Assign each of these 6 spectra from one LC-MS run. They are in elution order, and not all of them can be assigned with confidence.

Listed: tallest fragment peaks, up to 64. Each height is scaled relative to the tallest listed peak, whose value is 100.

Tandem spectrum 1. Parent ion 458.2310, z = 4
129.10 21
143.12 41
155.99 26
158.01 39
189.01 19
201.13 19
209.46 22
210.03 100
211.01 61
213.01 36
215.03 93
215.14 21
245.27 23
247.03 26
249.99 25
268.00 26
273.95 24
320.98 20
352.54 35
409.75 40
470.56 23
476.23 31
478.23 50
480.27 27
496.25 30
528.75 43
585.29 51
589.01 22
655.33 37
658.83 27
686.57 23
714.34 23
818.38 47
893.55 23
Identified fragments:
- 655.33: y(5)+
- 478.23: y(7)++
- 528.75: y(8)++
- 585.29: y(9)++
- 658.83: y(10)++
- 714.34: y(11)-NH3++
- 496.25: b(5)-H2O+
Assignment: QSGIQFLTHYNTHQR, 0.90
Chemical formula: C80H120N26O24
Explained intensity: 22%
Residues the ladder does not order: Q1-Q5, H9-Y10, N11-R15

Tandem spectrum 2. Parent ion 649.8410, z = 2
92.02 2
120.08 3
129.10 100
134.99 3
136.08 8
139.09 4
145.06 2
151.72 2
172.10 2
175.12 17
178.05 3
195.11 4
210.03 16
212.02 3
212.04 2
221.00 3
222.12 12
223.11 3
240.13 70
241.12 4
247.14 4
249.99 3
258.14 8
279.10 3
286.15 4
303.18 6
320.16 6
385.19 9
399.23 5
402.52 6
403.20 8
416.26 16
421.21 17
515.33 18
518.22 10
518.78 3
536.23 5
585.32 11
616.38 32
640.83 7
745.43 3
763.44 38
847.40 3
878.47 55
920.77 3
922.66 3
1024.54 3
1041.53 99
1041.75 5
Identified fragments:
- 175.12: y(1)+
- 303.18: y(2)+
- 416.26: y(3)+
- 515.33: y(4)+
- 616.38: y(5)+
- 763.44: y(6)+
- 878.47: y(7)+
- 1041.53: y(8)+
- 585.32: y(9)++
- 258.14: b(2)+
- 421.21: b(3)+
- 536.23: b(4)+
- 286.15: y(2)-NH3+
- 399.23: y(3)-NH3+
- 745.43: y(6)-H2O+
- 240.13: b(2)-H2O+
- 241.12: b(2)-NH3+
- 403.20: b(3)-H2O+
- 518.22: b(4)-H2O+
- 640.83: precursor-H2O++
- 279.10: int(YD)
- 120.08: F immonium
- 136.08: Y immonium
Assignment: EKYDFTVLQR, 0.99
Chemical formula: C59H91N15O18
Explained intensity: 68%
Residues the ladder does not order: none

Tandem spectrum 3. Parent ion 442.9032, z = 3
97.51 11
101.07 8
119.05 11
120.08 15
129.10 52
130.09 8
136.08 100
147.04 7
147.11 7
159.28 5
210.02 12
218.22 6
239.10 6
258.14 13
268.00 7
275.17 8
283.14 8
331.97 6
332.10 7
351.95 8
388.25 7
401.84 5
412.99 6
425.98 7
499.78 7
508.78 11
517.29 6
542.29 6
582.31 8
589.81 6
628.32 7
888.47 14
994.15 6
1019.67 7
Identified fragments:
- 147.11: y(1)+
- 275.17: y(2)+
- 388.25: y(3)+
- 517.29: y(4)+
- 888.47: y(7)+
- 508.78: y(8)++
- 582.31: y(9)++
- 129.10: y(1)-H2O+
- 130.09: y(1)-NH3+
- 258.14: y(2)-NH3+
- 628.32: y(5)-H2O+
- 499.78: y(8)-H2O++
- 283.14: a(2)+
- 101.07: Q immonium
- 120.08: F immonium
- 136.08: Y immonium
Assignment: YFKELEELQK, 0.99
Chemical formula: C62H95N13O19
Explained intensity: 69%
Residues the ladder does not order: E4-E6

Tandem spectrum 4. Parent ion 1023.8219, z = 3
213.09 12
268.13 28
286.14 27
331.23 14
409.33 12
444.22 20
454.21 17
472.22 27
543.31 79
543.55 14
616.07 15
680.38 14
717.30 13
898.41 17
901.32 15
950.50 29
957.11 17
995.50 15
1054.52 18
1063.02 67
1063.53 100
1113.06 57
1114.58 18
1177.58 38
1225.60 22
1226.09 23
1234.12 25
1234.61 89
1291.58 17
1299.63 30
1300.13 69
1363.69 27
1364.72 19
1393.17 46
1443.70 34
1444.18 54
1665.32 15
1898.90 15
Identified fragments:
- 331.23: y(3)+
- 543.31: y(5)+
- 680.38: y(6)+
- 950.50: y(9)+
- 1363.69: y(12)+
- 1063.02: y(18)++
- 1234.12: y(21)++
- 1299.63: y(22)++
- 286.14: b(3)+
- 472.22: b(4)+
- 717.30: b(6)+
- 1054.52: y(18)-NH3++
- 1225.60: y(21)-NH3++
- 268.13: b(3)-H2O+
- 454.21: b(4)-H2O+
- 444.22: a(4)+
- 1063.53: y(18)++ M+1
- 1300.13: y(22)++ M+1
Assignment: SPTWMNEVPETRYDHLYGVNHPDIAK, 0.90
Chemical formula: C137H201N37O42S
Explained intensity: 54%
Residues the ladder does not order: S1-T3, E7-V8, P9-D14, H15-Y17, G18-N20, P22-D23, I24-K26

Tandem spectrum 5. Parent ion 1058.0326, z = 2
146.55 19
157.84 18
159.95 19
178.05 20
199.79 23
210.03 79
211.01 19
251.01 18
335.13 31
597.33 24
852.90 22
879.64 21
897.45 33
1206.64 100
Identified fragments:
- 597.33: y(5)+
- 897.45: y(7)+
- 1206.64: y(10)+
- 335.13: b(3)+
Assignment: YGNFQAEVPLVHYSSYLK, 0.60; else none of these, 0.40

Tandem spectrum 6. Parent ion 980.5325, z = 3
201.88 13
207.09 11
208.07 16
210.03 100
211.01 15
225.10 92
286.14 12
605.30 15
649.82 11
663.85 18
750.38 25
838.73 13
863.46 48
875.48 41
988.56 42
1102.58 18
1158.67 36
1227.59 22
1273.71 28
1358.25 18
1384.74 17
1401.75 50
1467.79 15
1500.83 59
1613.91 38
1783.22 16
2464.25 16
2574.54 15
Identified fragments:
- 875.48: y(8)+
- 988.56: y(9)+
- 1158.67: y(11)+
- 1273.71: y(12)+
- 1401.75: y(13)+
- 1500.83: y(14)+
- 1613.91: y(15)+
- 1358.25: y(25)++
- 225.10: b(2)+
- 750.38: b(7)+
- 863.46: b(8)+
- 1227.59: b(11)+
- 663.85: b(12)++
- 1384.74: y(13)-NH3+
- 207.09: b(2)-H2O+
- 605.30: b(11)-H2O++
- 286.14: int(DGL)
Assignment: SHPTLVDIYSNVLVQDGLITEEAVKAK, 0.90
Chemical formula: C131H215N33O43
Explained intensity: 70%
Residues the ladder does not order: S1-H2, P3-D7, Y9-N11, G17-L18, T20-K27

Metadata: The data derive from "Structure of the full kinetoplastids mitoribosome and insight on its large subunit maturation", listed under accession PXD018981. The study covers Leishmania tarentolae and Trypanosoma cruzi cruzi. The peptides result from digestion with trypsin. Note that the instrument was Q Exactive.